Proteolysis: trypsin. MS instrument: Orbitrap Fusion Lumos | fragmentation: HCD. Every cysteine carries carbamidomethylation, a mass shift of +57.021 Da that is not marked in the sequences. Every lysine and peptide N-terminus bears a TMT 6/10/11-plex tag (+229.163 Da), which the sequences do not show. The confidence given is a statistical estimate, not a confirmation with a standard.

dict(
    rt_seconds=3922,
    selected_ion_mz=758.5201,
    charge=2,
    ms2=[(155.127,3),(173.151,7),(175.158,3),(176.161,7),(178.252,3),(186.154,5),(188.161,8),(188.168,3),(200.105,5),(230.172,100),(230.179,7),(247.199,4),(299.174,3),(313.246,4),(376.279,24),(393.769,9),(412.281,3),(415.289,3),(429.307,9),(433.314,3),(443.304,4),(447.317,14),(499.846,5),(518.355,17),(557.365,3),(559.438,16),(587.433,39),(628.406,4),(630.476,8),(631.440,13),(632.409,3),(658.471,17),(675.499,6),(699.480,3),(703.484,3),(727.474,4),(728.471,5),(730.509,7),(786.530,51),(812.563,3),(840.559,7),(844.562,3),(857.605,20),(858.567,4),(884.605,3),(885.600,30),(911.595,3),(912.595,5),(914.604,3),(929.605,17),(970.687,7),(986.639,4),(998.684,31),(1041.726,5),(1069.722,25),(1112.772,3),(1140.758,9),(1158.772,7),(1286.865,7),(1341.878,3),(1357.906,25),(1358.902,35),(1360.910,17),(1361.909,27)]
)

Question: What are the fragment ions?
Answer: 230.172 is intact tag; 786.530 is b3; 587.433 is b1; 998.684 is b5; 885.600 is b4; 1069.722 is b6; 376.279 is y1; 857.605 is a4; 658.471 is b2; 518.355 is y3; 929.605 is y7; 559.438 is a1; 447.317 is y2; 631.440 is y4; 429.307 is y2-H2O; 1140.758 is b7; 630.476 is a2; 730.509 is y5; 970.687 is a5; 499.846 is b5^2; 1041.726 is a6; 200.105 is int AQ; 443.304 is b4^2; 858.567 is y6; 299.174 is int AQV; 1112.772 is a7

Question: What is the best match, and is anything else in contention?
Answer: KAQVLAAK
ID confidence: very high

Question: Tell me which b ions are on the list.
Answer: b1, b2, b3, b4, b5, b6 and b7.

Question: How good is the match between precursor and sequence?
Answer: Calc. m/z 758.5131, error +9.2 ppm.